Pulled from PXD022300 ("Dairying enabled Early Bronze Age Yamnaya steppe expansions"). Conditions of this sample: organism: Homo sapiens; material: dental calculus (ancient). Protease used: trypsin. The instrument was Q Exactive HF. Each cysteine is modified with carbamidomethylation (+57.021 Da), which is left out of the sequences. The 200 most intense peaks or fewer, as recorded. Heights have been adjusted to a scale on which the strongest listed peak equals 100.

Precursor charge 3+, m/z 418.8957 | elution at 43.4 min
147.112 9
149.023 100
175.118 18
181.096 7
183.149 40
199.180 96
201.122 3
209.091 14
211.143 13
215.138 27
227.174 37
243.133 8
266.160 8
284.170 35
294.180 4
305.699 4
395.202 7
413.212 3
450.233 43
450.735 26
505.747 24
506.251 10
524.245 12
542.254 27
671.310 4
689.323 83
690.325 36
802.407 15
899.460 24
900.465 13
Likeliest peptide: LLEPIFEEHK, 99%
Modified residues: none
Calculated mass: 1253.6656 Da
Error: -0.3 ppm
Matched intensity: 80%
Residues the ladder does not order: none
Identified fragments:
mz,ion
147.112,y1
183.149,int PI-CO
199.180,a2
211.143,int PI
215.138,int LE-CO
227.174,b2
243.133,int LE
266.160,y2-H2O
284.170,y2
395.202,y3-H2O
413.212,y3
450.233,y7²⁺
450.735,y7²⁺ M+1
505.747,y8-H2O²⁺
506.251,y8-H2O²⁺ M+1
524.245,y4-H2O
542.254,y4
671.310,y5-H2O
689.323,y5
690.325,y5 M+1
802.407,y6
899.460,y7
900.465,y7 M+1